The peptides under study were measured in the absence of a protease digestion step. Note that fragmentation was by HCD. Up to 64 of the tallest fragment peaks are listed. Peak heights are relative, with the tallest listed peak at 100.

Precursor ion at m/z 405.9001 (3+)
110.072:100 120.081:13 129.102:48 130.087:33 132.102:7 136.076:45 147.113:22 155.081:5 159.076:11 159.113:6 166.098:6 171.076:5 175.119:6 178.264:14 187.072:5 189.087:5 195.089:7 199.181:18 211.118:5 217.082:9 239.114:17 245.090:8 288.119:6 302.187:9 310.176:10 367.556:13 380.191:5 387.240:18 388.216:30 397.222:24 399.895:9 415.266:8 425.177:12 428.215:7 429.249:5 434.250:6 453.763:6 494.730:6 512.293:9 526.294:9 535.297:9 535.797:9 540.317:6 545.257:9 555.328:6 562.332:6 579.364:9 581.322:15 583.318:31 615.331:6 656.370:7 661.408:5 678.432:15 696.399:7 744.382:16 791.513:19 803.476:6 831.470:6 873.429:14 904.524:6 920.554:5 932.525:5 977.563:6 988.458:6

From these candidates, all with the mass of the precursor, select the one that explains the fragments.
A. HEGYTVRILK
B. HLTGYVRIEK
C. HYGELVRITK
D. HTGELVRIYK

D, which is HTGELVRIYK.

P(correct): 0.99
Identified fragments: 147.113 y1 | 310.176 y2 | 579.364 y4 | 678.432 y5 | 791.513 y6 | 920.554 y7 | 977.563 y8 | 239.114 b2 | 425.177 b4 | 397.222 b7(2+) | 453.763 b8(2+) | 535.297 b9(2+) | 129.102 y1-18 | 130.087 y1-17 | 562.332 y4-17 | 661.408 y5-17 | 388.216 b7-18(2+) | 526.294 b9-18(2+) | 211.118 a2 | 399.895 prec-18(3+) | 159.076 internal-TG | 187.072 internal-GE | 288.119 internal-TGE | 110.072 H immonium | 136.076 Y immonium | 535.797 b9(2+) M+1